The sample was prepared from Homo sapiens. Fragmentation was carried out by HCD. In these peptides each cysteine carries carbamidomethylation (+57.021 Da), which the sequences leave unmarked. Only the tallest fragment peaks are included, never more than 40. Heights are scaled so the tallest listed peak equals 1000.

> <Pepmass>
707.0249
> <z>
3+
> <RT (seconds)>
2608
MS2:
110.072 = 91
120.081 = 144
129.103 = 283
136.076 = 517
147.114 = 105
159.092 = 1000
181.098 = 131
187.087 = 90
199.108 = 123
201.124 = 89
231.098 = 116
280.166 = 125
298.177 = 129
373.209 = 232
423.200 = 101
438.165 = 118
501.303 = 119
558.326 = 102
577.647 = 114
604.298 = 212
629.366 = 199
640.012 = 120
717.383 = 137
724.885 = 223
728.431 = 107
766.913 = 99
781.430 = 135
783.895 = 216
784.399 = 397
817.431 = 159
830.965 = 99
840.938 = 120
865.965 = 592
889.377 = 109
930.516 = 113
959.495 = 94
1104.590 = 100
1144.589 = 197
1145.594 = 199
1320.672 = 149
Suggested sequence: SDWPTVLSESSTTVAGKPEK [99%]
Modifications: none
Chemical formula: C92H147N23O34
Calculated mass: 2118.0481 Da
Mass error: +2.3 ppm
Protein: Spindlin interactor and repressor of chromatin-binding protein (SPINDOC, Q9BUA3)
Protein positions: 358-377
Protein's organism: Homo sapiens
Order taken from the database: S1-W3, S8-E9, P18-E19
Interpreted peaks: immonium W at 159.092, y(17)++ at 865.965, y(1)-H2O at 129.103, y(3) at 373.209, y(6) at 629.366, y(16)++ at 817.431, y(13) at 1320.672, y(14)++ at 717.383, internal PT-H2O at 181.098, internal PTV at 298.177, internal PTV-H2O at 280.166, internal PT at 199.108, y(4) at 501.303, y(17)+++ at 577.647, y(9) at 930.516, y(7) at 728.431, y(1) at 147.114, y(5) at 558.326, y(11) at 1104.590, y(15)++ at 766.913, internal TV at 201.124